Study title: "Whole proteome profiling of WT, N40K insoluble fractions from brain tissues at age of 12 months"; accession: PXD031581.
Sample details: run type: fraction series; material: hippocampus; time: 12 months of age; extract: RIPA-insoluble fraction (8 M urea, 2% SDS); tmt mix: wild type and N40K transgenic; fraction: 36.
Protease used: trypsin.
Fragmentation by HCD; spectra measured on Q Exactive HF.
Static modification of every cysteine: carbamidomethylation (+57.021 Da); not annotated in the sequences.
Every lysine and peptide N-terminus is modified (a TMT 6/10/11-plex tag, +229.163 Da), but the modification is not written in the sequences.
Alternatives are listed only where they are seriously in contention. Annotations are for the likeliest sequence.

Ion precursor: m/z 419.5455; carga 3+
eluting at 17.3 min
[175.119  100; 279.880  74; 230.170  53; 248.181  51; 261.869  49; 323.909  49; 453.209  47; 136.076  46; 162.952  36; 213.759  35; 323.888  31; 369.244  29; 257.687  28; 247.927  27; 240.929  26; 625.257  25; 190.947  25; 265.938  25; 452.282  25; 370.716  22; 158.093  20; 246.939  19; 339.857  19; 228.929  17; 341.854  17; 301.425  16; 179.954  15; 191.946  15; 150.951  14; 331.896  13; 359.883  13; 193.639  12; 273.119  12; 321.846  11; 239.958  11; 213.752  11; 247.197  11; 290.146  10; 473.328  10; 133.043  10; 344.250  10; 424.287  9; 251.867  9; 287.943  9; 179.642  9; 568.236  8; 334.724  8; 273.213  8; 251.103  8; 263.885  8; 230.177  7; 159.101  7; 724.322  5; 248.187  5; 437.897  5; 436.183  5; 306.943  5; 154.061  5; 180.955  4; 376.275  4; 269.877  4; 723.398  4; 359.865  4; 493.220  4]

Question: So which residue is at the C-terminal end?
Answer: Residue: arginine (R).

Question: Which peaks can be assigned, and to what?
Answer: 136.076 = imm(Y), 158.093 = y1-NH3+, 175.119 = y1+, 193.639 = b1++, 230.170 = intact tag, 273.119 = y2-NH3+, 290.146 = y2+, 436.183 = y7++, 453.209 = y3+, 568.236 = y4+, 625.257 = y5+, 724.322 = y6+

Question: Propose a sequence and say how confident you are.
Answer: RM[Oxidation]VGDYDR (confidence 99%)

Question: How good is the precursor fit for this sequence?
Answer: Calculated m/z: 419.5467; error: -2.8 ppm.